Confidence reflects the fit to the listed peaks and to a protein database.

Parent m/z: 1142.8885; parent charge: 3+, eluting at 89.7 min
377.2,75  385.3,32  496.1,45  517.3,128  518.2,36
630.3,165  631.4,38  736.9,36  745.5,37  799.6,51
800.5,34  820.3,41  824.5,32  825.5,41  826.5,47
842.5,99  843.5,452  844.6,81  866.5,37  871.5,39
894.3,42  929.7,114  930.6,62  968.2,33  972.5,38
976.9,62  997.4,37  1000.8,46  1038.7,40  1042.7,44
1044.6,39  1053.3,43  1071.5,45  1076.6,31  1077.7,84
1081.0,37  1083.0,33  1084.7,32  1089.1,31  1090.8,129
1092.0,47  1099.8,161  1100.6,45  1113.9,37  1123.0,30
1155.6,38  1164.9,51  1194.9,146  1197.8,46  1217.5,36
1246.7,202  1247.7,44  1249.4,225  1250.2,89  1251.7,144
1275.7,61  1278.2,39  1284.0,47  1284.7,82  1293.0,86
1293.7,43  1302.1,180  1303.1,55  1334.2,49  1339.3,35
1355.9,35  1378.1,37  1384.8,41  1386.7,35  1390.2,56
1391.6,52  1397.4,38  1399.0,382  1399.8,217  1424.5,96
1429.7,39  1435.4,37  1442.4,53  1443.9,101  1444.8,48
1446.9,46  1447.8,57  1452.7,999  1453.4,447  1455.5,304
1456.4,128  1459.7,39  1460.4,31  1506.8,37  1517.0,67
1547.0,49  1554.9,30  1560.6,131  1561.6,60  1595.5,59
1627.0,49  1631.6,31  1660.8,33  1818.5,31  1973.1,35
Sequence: FSC[+57.0215]KPGFTIVGPNSVQ[+0.9840]C[+57.0215]YHFGLSPDLPIC[+57.0215]K - 45%; else FSC[+57.0215]KPGFTIVGPN[+0.9840]SVQC[+57.0215]YHFGLSPDLPIC[+57.0215]K - 35%
Positional isomers that this scan does not fully resolve.
Explained peaks for the leading candidate: 377.2 is b3-H2O, 517.3 is y4, 518.2 is y4 isotope, 630.3 is y5, 631.4 is y5 isotope, 745.5 is y6, 825.5 is y7-NH3, 842.5 is y7, 929.7 is y8, 930.6 is y8 isotope, 968.2 is y16²⁺, 1038.7 is b9, 1042.7 is y9, 1090.8 is b19²⁺, 1099.8 is y10, 1194.9 is b11 or y21²⁺, 1246.7 is y11, 1247.7 is y11 isotope, 1249.4 is b22²⁺, 1251.7 is y22²⁺, 1302.1 is y23²⁺, 1399.0 is b25²⁺, 1443.9 is y26-H2O²⁺, 1452.7 is y26²⁺, 1455.5 is b26²⁺, 1517.0 is y27²⁺, 1547.0 is y13, 1560.6 is b28²⁺

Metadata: The sample originates from Homo sapiens. The sample: material: blood plasma, immunodepleted of 14 abundant proteins. The enzyme used for digestion was trypsin. Fragmentation by CID; spectra measured on LTQ Orbitrap Elite. Fragment tolerance: 0.5 m/z.